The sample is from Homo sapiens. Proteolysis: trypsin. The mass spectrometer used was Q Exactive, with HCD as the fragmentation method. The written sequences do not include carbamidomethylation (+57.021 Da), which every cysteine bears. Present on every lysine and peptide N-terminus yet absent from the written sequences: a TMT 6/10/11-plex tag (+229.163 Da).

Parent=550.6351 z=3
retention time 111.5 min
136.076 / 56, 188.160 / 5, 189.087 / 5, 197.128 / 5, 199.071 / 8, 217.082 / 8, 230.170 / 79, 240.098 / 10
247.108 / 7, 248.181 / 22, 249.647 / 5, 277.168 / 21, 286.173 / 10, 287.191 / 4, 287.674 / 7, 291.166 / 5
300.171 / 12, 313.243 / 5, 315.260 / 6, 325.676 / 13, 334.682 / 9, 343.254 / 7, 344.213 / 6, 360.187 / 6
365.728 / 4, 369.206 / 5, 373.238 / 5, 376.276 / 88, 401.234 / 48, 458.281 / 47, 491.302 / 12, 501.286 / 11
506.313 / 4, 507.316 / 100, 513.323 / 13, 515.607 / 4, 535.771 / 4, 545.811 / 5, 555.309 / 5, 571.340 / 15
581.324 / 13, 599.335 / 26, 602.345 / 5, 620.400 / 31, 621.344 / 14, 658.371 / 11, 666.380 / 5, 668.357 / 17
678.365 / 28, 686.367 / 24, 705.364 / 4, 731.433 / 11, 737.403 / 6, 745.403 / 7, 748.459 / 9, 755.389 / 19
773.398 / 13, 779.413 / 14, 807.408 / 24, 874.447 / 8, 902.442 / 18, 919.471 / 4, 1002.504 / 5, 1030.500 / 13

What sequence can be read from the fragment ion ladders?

Charge 3+ and m/z 550.6351 put the neutral mass of the precursor at 1648.883 Da.

From the C-terminus, the y series, with water plus one proton (19.018) as its origin:
y1 376.276: +357.258 = K(+229.16)
y2 507.316: +131.040 = M
y3 620.400: +113.084 = L/I
y4 748.459: +128.059 = Q
The gap from the last y ion to the whole peptide (MH+) is 901.43, which corresponds to an unresolved gap

The b series is read from the N-terminus and starts from a proton (1.007):
b1 287.191: +286.184 = G with the terminal +229.16
b2 344.213: +57.022 = G
b3 401.234: +57.021 = G
b5 599.335: +198.101 = a gap that could be P + T
b6 686.367: +87.032 = S
b7 773.398: +87.031 = S
b8 902.442: +129.044 = E
b9 1030.500: +128.058 = Q
MH+ less water exceeds the last b ion by 601.38, corresponding to an unresolved gap

That gives GGG[198.101]SSEQLMK; these steps do not settle the rest. L = Leu or Ile.

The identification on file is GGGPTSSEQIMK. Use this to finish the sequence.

198.101 = PT (calculated 198.100)
Its calculated mass is 1648.886 Da, and the precursor gives 1648.883.

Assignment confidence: confident
Matched peaks: 507.316 (y2), 376.276 (y1), 230.170 (cleaved tag), 401.234 (b3), 620.400 (y3), 599.335 (b5), 686.367 (b6), 755.389 (b7-H2O), 902.442 (b8), 668.357 (b6-H2O), 571.340 (a5), 1030.500 (b9), 773.398 (b7), 581.324 (b5-H2O), 731.433 (y4-NH3), 658.371 (a6), 748.459 (y4), 874.447 (a8), 217.082 (int(SE)), 199.071 (int(SE-H2O)), 745.403 (a7), 344.213 (b2), 189.087 (int(TS)), 1002.504 (a9), 373.238 (a3), 287.191 (b1)